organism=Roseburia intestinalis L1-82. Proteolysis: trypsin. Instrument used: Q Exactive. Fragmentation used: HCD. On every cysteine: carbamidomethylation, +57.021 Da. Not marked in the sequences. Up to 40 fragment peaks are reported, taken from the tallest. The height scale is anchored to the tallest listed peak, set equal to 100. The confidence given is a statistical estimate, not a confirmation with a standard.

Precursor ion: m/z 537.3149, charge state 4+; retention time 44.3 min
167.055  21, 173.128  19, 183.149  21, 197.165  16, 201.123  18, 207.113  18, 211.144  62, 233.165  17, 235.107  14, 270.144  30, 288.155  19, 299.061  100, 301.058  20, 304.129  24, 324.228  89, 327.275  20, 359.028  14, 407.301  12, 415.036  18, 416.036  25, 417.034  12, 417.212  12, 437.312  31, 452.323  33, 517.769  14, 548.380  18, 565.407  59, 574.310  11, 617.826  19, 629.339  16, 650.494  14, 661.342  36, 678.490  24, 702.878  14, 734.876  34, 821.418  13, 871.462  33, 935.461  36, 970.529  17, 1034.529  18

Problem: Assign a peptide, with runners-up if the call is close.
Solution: KIPLIIFSSLVNEEM(ox)RIK - 99%

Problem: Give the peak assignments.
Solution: {"y6+": 821.418, "y7+": 935.461, "y8+": 1034.529, "y8++": 517.769, "y9++": 574.310, "y10++": 617.826, "y11++": 661.342, "y12++": 734.876, "b4+": 452.323, "b5+": 565.407, "b6+": 678.490, "y7-CH4SO+": 871.462, "y8-CH4SO+": 970.529, "y11-CH4SO++": 629.339, "y12-CH4SO++": 702.878, "b5-NH3+": 548.380, "a6+": 650.494, "internal SSL-H2O": 270.144, "internal SSL": 288.155, "internal IPL": 324.228, "internal IPLI": 437.312}

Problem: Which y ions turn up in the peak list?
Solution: y6, y7, y8, y9, y10, y11 and y12.

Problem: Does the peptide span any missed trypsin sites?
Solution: Yes, 2: after K1 and R16.